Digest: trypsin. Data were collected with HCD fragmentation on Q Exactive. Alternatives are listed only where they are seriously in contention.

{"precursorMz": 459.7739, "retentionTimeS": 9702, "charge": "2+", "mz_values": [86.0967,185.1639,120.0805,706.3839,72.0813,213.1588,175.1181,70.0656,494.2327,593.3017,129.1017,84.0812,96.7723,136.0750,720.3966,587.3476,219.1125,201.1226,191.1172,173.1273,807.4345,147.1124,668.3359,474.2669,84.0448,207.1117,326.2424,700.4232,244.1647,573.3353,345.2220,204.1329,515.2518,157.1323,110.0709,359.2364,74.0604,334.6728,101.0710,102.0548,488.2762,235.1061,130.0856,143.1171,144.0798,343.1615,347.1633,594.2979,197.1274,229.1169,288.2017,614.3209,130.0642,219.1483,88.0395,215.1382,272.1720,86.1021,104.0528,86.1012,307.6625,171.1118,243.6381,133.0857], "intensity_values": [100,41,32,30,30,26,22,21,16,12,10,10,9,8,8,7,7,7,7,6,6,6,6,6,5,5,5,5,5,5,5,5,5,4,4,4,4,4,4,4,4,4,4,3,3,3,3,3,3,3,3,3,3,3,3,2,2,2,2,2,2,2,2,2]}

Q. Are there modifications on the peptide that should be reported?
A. No.

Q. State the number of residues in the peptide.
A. Its length is 8 residues.

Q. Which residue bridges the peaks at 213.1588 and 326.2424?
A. gap=113.0836; residue=leucine or isoleucine (L/I); residue mass=113.0841

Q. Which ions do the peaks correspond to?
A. 175.1181 (y1); 347.1633 (y3); 494.2327 (y4); 593.3017 (y5); 706.3839 (y6); 213.1588 (b2); 326.2424 (b3); 185.1639 (a2); 72.0813 (imm(V)); 86.0967 (imm(L/I)); 88.0395 (imm(D)); 120.0805 (imm(F))

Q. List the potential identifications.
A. {"LVLVFGDR": "almost certain, 98%"}

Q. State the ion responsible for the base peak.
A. It is imm(L/I) at m/z 86.0967: the immonium ion of leucine or isoleucine.

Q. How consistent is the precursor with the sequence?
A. Theory gives m/z 459.7740; the error is then -0.2 ppm.

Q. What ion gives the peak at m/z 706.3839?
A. The ion y6 accounts for m/z 706.3839: the last 6 residues (LVFGDR), charge 1+.

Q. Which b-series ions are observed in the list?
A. b2 and b3.